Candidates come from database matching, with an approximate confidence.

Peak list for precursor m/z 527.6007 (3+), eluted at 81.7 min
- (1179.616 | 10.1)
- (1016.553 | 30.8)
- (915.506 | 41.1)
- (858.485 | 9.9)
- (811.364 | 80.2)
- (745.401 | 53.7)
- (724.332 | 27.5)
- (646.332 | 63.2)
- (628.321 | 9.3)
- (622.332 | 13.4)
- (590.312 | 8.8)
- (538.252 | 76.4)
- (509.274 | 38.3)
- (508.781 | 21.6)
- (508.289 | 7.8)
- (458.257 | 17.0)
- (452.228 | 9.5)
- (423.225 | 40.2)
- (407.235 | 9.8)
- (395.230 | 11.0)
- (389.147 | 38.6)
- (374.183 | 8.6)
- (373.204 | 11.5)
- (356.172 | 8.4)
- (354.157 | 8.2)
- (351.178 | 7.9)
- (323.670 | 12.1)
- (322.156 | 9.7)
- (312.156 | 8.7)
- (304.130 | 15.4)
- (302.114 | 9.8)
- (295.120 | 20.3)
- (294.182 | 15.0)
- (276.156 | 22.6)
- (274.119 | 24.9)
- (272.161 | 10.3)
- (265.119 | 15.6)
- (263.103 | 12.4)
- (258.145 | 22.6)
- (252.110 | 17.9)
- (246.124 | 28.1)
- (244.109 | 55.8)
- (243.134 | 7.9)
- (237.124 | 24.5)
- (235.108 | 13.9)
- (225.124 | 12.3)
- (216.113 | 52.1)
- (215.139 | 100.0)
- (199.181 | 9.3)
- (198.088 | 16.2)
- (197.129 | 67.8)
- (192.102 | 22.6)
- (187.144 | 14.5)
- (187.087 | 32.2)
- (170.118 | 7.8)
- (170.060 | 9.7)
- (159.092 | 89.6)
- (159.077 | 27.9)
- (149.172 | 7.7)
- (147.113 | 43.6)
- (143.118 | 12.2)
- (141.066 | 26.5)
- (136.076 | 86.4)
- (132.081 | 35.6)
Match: GTGWYTGIVHNTFK
ID confidence: secure, 99%
Modified residues: none
Elemental formula: C74H105N19O20
Monoisotopic mass: 1579.7783 Da
Bonds covered: 11 of 13
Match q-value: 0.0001
Order taken from the database: G1-T2, G3-W4
Matched peaks:
ion	m/z
y1	147.113
y2	294.182
y3	395.230
y4	509.274
y5	646.332
y5++	323.670
y6	745.401
y6++	373.204
y7	858.485
y8	915.506
y8++	458.257
y9	1016.553
y9++	508.781
y10	1179.616
y10++	590.312
b2	159.077
y5-H2O	628.321
b2-H2O	141.066
b3-H2O	198.088
int TGI	272.161
int VHN	351.178
int VHNT	452.228
immonium Y	136.076
immonium W	159.092

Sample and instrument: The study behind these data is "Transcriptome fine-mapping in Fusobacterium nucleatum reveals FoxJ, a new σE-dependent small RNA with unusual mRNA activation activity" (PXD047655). Taxonomy: Fusobacterium nucleatum subsp. nucleatum ATCC 23726. Digest: trypsin. Measured on Orbitrap Fusion (HCD).